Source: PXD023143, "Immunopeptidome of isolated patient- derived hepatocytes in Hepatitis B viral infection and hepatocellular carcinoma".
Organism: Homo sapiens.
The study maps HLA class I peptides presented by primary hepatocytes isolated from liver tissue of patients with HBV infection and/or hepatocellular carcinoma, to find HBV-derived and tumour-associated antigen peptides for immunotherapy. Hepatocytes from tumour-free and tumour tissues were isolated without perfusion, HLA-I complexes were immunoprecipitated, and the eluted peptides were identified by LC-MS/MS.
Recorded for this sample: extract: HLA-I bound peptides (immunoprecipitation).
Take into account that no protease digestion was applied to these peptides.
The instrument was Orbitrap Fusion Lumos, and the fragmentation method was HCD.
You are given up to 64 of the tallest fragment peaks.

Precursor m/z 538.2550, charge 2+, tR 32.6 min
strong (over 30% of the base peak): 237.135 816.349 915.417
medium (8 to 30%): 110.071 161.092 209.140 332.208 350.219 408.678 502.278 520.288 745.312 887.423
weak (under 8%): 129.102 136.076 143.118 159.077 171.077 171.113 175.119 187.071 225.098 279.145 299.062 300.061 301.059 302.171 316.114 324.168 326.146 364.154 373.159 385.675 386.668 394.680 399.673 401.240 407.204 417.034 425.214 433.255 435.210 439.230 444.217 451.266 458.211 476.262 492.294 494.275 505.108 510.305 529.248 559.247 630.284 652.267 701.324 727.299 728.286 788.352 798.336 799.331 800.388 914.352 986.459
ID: DARDTADAVAA
Probability correct: 0.99
PTMs: none | Chemical formula: C42H70N14O19 | Calculated mass: 1074.4942 Da | Mass error: +1.2 ppm | Protein: Sperm-associated antigen 16 protein (SPAG16, Q8N0X2) | Location: 28-38 | Protein's organism: Homo sapiens | Neutral mass: 1074.495 Da | Residues the ladder does not order: D1-A2, R3-T5
Assignments: b8 816.349 | b9 915.417 | b7 745.312 | y2 161.092 | a9 887.423 | b8^2 408.678 | b7^2 373.159 | b6 630.284 | b8-18^2 399.673 | b2 187.071 | a2 159.077 | b7-17 728.286 | int AV 171.113 | b3-17 326.146 | int AV-28 143.118 | b5 559.247 | b10 986.459 | b7-18^2 364.154 | b8-18 798.336 | b7-18 727.299 | int ARDT 444.217 | parent-18^2 529.248 | b9^2 458.211 | a8 788.352